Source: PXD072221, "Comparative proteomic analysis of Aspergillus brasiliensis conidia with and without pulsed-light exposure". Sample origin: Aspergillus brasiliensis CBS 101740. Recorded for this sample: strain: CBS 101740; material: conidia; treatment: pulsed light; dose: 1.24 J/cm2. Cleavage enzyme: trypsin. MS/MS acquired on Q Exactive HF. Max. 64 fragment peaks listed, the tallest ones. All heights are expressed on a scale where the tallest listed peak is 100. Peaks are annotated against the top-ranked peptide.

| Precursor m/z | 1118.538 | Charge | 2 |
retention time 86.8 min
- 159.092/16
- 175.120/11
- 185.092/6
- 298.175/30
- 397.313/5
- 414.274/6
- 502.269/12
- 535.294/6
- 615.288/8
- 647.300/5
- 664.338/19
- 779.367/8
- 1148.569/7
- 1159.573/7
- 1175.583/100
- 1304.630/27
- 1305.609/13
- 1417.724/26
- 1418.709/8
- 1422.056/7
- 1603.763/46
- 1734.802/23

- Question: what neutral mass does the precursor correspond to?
  It is 2235.061 Da, since (m/z − 1.00728) × 2 gives that value.

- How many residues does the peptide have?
  18 residues long.

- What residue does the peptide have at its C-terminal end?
  Residue: arginine (R).

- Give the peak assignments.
  175.120  y(1) +R
535.294  y(4) +NFV
664.338  y(5) +E
779.367  y(6) +D
1175.583  y(9) +PWI
1304.630  y(10) +E
1417.724  y(11) +L
1603.763  y(13) +GE
1734.802  y(14) +M
502.269  b(4)
185.092  b(2)-18
298.175  b(3)-18
615.288  b(5)-18
159.092  imm. W

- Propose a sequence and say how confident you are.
  - TTLWMGELEPWIDENFVR	very strong, 99%

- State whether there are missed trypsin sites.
  There are none.

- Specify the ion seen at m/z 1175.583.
  Identity of m/z 1175.583: y(9) - the last 9 residues (PWIDENFVR), charge 1+.

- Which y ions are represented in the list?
  y1, y4, y5, y6, y9, y10, y11, y13 and y14.